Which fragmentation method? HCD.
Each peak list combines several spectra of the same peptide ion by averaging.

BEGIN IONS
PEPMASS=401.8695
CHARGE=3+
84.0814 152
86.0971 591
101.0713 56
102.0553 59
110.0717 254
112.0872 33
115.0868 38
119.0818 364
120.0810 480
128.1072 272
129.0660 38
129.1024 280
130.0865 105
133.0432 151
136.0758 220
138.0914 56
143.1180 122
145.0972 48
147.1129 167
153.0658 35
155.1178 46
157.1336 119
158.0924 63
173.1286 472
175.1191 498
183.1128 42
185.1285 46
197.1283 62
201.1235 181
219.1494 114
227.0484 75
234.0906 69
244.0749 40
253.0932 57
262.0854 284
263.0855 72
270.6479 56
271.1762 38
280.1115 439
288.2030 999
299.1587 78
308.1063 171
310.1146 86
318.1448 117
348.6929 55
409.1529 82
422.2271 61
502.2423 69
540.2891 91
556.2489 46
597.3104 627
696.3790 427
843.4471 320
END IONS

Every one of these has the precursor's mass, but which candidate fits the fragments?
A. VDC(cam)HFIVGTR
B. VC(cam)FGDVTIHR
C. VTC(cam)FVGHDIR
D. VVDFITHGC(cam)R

Option: C; peptide: VTC(cam)FVGHDIR. How many b and y ions match? 1 for A, 1 for B, 12 for C and 1 for D.

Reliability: confident
Annotated peaks:
y1+	175.12
y2+	288.20
y4+	540.29
y4++	270.65
y5+	597.31
y5++	299.16
y6+	696.38
y6++	348.69
y7+	843.45
y7++	422.23
y8++	502.24
b2+	201.12
y1-NH3+	158.09
y2-NH3+	271.18
b2-H2O+	183.11
a2+	173.13
int. TC(cam)-CO	234.09
int. TC(cam)-H2O	244.07
int. HD	253.09
int. TC(cam)	262.09
int. C(cam)F-CO	280.11
int. C(cam)F	308.11
int. GHD	310.11
int. TC(cam)F	409.15
imm. L/I	86.10
imm. H	110.07
imm. R-NH3	112.09
imm. F	120.08
imm. C(cam)	133.04
int. TC(cam) 13C	263.09